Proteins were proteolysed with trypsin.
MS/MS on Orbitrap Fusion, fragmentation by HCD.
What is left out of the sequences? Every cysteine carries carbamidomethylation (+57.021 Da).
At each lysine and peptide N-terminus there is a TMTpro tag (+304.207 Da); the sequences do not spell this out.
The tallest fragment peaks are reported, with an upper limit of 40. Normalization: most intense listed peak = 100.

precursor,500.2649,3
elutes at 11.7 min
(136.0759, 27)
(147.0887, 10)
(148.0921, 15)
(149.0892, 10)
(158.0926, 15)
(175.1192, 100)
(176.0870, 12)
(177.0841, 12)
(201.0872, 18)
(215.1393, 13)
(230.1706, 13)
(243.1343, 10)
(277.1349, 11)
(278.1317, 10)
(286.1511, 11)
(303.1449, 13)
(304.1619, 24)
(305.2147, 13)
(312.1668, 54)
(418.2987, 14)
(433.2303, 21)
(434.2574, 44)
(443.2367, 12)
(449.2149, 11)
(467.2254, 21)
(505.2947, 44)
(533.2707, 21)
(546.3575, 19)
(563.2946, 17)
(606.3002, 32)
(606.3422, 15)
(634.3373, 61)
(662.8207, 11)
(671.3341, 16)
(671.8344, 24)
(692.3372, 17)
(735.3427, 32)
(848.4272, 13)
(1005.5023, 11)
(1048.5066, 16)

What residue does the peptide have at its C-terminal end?
That is arginine (R).

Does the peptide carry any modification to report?
No modification to report.

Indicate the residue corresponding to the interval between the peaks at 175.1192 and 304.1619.
Here the gap is 129.0427, a match for glutamate (E) with its residue mass of 129.0426.

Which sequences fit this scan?
EAEIEYRER (99%)

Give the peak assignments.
[(175.1192, "y1"), (634.3373, "b3"), (312.1668, "y4++"), (505.2947, "b2"), (434.2574, "b1"), (606.3002, "y4-NH3"), (735.3427, "y5-NH3"), (136.0759, "immonium Y"), (304.1619, "y2"), (433.2303, "y6++"), (533.2707, "y8++"), (201.0872, "AE internal"), (1048.5066, "y8-NH3"), (606.3422, "a3"), (158.0926, "y1-NH3"), (305.2147, "cleaved tag"), (848.4272, "y6-NH3"), (215.1393, "EI-CO internal"), (443.2367, "y3-NH3"), (449.2149, "EYR internal"), (286.1511, "y2-H2O"), (243.1343, "EI internal")]